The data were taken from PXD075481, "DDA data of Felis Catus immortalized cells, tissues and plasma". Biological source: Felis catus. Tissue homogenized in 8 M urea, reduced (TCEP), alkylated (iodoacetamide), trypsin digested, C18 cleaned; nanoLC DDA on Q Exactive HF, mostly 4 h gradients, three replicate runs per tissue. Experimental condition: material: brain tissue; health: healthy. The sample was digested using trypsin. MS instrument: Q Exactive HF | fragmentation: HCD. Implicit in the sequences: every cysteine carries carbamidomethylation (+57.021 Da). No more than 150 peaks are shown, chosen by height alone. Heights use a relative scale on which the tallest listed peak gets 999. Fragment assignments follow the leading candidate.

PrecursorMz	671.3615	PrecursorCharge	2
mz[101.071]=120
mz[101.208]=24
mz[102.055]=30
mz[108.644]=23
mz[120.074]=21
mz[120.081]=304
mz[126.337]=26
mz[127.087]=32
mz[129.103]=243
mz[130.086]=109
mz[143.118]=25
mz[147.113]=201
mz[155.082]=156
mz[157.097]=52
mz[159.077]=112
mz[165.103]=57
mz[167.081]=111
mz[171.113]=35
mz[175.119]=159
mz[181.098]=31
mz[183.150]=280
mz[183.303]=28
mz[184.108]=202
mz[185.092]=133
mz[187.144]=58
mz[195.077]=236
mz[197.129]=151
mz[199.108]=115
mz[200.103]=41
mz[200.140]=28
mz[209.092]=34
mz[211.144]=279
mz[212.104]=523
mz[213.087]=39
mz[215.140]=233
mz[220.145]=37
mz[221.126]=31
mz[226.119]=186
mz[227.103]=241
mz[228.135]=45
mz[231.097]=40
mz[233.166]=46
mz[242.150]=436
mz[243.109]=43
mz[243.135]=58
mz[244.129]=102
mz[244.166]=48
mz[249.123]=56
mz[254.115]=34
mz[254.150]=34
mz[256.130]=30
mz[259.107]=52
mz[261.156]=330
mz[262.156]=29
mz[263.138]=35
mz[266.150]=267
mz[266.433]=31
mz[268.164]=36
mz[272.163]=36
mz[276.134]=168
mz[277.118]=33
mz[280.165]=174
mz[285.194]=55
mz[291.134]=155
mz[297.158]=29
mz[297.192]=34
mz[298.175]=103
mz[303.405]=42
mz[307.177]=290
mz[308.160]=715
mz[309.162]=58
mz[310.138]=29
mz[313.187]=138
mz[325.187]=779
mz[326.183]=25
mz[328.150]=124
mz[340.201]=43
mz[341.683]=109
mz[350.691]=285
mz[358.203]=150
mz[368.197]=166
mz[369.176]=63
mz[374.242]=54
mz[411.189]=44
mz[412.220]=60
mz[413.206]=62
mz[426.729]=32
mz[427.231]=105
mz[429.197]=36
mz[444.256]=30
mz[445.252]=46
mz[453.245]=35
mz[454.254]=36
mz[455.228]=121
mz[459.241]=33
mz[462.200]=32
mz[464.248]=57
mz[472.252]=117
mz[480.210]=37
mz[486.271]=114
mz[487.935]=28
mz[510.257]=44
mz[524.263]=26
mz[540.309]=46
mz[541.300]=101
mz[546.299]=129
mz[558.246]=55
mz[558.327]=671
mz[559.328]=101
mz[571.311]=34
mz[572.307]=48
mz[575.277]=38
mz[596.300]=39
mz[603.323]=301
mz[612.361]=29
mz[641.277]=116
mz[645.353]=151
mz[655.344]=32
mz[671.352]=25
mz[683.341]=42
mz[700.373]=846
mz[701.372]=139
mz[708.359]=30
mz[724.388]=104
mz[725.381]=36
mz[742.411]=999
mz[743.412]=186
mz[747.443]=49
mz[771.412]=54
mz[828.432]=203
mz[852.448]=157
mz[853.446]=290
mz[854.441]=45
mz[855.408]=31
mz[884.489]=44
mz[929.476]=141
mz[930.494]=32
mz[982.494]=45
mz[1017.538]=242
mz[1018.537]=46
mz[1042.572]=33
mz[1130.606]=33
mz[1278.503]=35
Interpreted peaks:
* 101.071 = imm. Q
* 120.081 = imm. F
* 129.103 = y1-H2O
* 130.086 = y1-NH3
* 147.113 = y1
* 157.097 = internal PS-CO
* 167.081 = internal PS-H2O
* 183.150 = internal PL-CO
* 184.108 = a2
* 185.092 = internal PS
* 195.077 = b2-NH3
* 200.140 = internal LN-CO
* 211.144 = internal PL
* 212.104 = b2
* 226.119 = internal QP
* 228.135 = internal LN
* 244.129 = y2-NH3
* 261.156 = y2
* 276.134 = internal FQ
* 280.165 = internal PSL-H2O
* 297.192 = a3
* 298.175 = internal PSL
* 307.177 = b3-H2O
* 308.160 = b3-NH3
* 309.162 = b3-NH3 isotope
* 325.187 = b3
* 369.176 = internal PSPS
* 374.242 = y3
* 412.220 = internal PSLN
* 426.729 = y8-H2O(2+)
* 455.228 = b4-NH3
* 472.252 = b4
* 486.271 = internal PLFQ
* 541.300 = y5-NH3
* 558.327 = y5
* 559.328 = y5 isotope
* 645.353 = y6
* 725.381 = y7-NH3
* 742.411 = y7
* 743.412 = y7 isotope
* 853.446 = y8-NH3
* 1017.538 = y9
* 1018.537 = y9 isotope
Proposed peptides: {"NPLFQPSPSLNK": "high, 99%"}
Share of listed intensity explained: 53%
Cleavages seen: 9 of 11
Protein: 3-hydroxyacyl-CoA dehydrogenase (HADH, A0ABI7YAW0)
Residues: 290-301
Probable second peptide in the scan: AGLAPETTETLTGAPGTAQAR, charge 3, m/z 671.68; its peaks: y1 175.119, b3 242.150, b4 313.187, y4 445.252, y5 546.299, y6 603.323, y7 700.373, y8 771.412, y9 828.432, y10 929.476, y11 1042.572